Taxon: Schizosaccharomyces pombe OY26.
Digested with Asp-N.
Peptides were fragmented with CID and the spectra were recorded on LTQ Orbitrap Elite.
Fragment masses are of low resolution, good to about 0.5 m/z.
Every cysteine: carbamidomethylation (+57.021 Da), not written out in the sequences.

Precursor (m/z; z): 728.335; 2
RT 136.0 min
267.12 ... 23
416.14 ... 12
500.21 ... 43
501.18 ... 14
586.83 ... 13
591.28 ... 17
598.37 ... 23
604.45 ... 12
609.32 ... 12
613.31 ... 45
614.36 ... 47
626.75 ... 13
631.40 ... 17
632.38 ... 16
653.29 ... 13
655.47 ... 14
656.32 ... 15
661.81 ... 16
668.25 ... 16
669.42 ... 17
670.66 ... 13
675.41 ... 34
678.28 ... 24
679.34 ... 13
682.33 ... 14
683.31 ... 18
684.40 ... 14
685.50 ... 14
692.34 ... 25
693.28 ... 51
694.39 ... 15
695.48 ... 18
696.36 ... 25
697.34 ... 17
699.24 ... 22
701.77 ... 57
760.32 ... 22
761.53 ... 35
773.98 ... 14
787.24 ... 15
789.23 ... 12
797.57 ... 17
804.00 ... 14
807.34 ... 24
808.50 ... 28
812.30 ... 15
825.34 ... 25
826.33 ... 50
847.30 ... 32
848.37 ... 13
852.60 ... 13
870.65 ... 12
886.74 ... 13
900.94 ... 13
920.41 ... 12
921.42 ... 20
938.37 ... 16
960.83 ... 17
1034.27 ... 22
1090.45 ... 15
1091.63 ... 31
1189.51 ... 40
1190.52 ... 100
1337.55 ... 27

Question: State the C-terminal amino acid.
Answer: The residue is threonine (T).

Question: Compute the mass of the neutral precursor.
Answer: Result 1454.655 Da; calc: (m/z − 1.00728) × 2.

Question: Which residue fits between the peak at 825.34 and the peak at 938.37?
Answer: Observed difference: 113.03. Matching residue: leucine or isoleucine (L/I). Residue mass: 113.08.

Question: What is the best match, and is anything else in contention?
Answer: (ac)-SWTTIESDAGVFT - 99%

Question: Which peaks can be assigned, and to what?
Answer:
y(2)	267.12
b(4)-H2O	500.21
b(4)-H2O+i	501.18
y(6)-H2O	591.28
y(6)	609.32
b(5)-H2O	613.31
b(5)	631.40
y(7)-H2O	678.28
y(7)-H2O+i	679.34
y(7)	696.36
b(6)	760.32
y(8)-H2O	807.34
y(8)	825.34
b(7)	847.30
b(7)+i	848.37
y(9)-H2O	920.41
y(9)	938.37
b(10)	1090.45
b(11)	1189.51